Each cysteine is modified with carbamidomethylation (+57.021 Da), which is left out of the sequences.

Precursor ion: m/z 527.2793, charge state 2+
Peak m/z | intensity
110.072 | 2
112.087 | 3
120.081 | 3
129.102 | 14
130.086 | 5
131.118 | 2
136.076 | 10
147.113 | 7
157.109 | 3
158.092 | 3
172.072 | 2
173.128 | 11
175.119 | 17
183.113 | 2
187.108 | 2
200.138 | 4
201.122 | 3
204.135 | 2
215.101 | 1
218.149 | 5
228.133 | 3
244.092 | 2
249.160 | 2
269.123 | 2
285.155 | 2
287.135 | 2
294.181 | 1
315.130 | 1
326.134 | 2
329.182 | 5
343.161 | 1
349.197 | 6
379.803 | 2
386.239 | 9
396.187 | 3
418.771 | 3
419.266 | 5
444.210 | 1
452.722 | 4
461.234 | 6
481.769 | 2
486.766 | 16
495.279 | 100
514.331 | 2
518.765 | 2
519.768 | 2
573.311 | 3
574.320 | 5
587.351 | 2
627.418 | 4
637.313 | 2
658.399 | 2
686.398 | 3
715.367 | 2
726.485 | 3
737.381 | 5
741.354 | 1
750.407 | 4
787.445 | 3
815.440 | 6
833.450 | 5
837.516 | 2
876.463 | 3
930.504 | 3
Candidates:
1. RM(ox)YGILER, 0.90
Formula: C45H76N14O13S
Calculated mass: 1052.5437 Da
Intensity explained: 47%
Measured neutral mass: 1052.544 Da
Stretches of unproven order: R1-Y3, G4-I5, L6-E7
Peaks accounted for: prec-CH4SO++ (495.279), y_1+ (175.119), imm Y (136.076), b_7-CH4SO+ (815.440), y_7-CH4SO+ (833.450), b_6-CH4SO+ (686.398), imm R-NH3 (112.087), b_5-CH4SO+ (573.311), y_1-H2O+ (157.109), y_1-NH3+ (158.092), b_5+ (637.313), y_5+ (587.351), prec-NH3++ (518.765), y_2-NH3+ (287.135), y_5++ (294.181)

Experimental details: The peptides come from proteins digested with trypsin. Measured on Q Exactive (HCD).